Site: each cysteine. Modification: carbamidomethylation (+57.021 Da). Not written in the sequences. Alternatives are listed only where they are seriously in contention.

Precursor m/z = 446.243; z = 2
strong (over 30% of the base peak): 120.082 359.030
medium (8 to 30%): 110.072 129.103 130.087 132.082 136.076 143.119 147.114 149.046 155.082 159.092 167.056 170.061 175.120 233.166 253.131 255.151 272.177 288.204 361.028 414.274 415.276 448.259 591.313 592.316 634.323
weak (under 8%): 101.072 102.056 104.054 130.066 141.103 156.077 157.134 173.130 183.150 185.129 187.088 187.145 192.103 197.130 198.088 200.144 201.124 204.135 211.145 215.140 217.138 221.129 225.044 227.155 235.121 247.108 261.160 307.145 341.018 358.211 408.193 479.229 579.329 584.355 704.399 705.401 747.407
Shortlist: {"WLLATCK": "99%"}
Mods: only the fixed ones | Elemental formula: C41H66N10O10S | Matched intensity: 18% | Cleavages seen: 6 of 6 | Observed mass: 890.471 Da
Marked peaks:
129.103: y1-18
130.087: y1-17
147.114: y1
159.092: Imm-W
272.177: a2
307.145: y2
408.193: y3
479.229: y4
592.316: y5
705.401: y6

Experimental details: The sample material stems from Candida albicans. Recorded for this sample: material: isolated mitochondria; extract: FASP trypsin digest. Digestion enzyme: trypsin. Precursors were fragmented using HCD; instrument: LTQ Orbitrap Elite.